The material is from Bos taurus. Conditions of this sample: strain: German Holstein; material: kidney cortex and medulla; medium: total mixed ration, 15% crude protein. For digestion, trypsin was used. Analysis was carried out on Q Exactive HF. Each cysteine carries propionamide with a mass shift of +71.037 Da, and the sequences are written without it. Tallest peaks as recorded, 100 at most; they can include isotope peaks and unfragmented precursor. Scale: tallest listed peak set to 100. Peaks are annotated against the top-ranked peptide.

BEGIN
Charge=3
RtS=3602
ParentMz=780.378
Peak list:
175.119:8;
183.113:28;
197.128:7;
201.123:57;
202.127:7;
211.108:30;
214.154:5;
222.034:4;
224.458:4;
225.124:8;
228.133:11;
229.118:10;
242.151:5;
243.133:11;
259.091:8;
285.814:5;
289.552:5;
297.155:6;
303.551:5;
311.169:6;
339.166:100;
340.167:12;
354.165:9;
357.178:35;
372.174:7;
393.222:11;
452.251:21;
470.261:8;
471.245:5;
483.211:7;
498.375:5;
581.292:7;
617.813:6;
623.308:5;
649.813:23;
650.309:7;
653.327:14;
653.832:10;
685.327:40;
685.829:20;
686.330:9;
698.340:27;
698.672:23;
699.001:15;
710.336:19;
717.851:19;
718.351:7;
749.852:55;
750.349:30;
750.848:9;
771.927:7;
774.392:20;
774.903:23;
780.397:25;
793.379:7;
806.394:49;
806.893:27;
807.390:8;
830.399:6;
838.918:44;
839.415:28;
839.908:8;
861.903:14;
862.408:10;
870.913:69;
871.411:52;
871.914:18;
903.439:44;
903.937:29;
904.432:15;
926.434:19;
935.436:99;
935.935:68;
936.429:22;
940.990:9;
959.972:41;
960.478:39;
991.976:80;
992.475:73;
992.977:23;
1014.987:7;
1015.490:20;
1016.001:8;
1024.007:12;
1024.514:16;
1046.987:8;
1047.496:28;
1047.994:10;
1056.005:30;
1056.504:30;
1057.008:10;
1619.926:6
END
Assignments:
175.119 → y1
201.123 → a2
202.127 → a2 M+1
211.108 → b2-H2O
214.154 → internal QL-CO
225.124 → internal LE-H2O
228.133 → internal VQ
229.118 → b2
242.151 → internal QL
243.133 → internal LE
259.091 → internal EE
339.166 → b3-H2O
340.167 → b3-H2O M+1
354.165 → internal LEE-H2O
357.178 → b3
372.174 → internal LEE
393.222 → y3
452.251 → b4-H2O
470.261 → b4
581.292 → b5-H2O
617.813 → y11-CH4SO(2+)
623.308 → y5
649.813 → y11(2+)
650.309 → y11(2+) M+1
685.327 → b12(2+)
685.829 → b12(2+) M+1
686.330 → b12(2+) M+2
710.336 → y6
717.851 → y13-CH4SO(2+)
718.351 → y13-CH4SO(2+) M+1
749.852 → y13(2+)
750.349 → y13(2+) M+1
750.848 → y13(2+) M+2
774.392 → y14-CH4SO(2+)
793.379 → y7-CH4SO
806.394 → y14(2+)
806.893 → y14(2+) M+1
807.390 → y14(2+) M+2
838.918 → y15-CH4SO(2+)
839.415 → y15-CH4SO(2+) M+1
861.903 → y15-H2O(2+)
862.408 → y15-H2O(2+) M+1
870.913 → y15(2+)
871.411 → y15(2+) M+1
871.914 → y15(2+) M+2
903.439 → y16-CH4SO(2+)
903.937 → y16-CH4SO(2+) M+1
904.432 → y16-CH4SO(2+) M+2
926.434 → y16-H2O(2+)
935.436 → y16(2+)
935.935 → y16(2+) M+1
936.429 → y16(2+) M+2
959.972 → y17-CH4SO(2+)
960.478 → y17-CH4SO(2+) M+1
991.976 → y17(2+)
992.475 → y17(2+) M+1
992.977 → y17(2+) M+2
1024.007 → y18-CH4SO(2+)
1024.514 → y18-CH4SO(2+) M+1
1046.987 → y18-H2O(2+)
1047.496 → y18-NH3(2+)
1047.994 → y18-NH3(2+) M+1
1056.005 → y18(2+)
1056.504 → y18(2+) M+1
1057.008 → y18(2+) M+2
Candidate peptides: {"EVQLEELEAGRDLM[Oxidation]STEAFR": "confident, 99%"}
Modifications: oxidation on M14
Elemental formula: C98H159N27O37S
Explained intensity: 85%
Organism: Bos taurus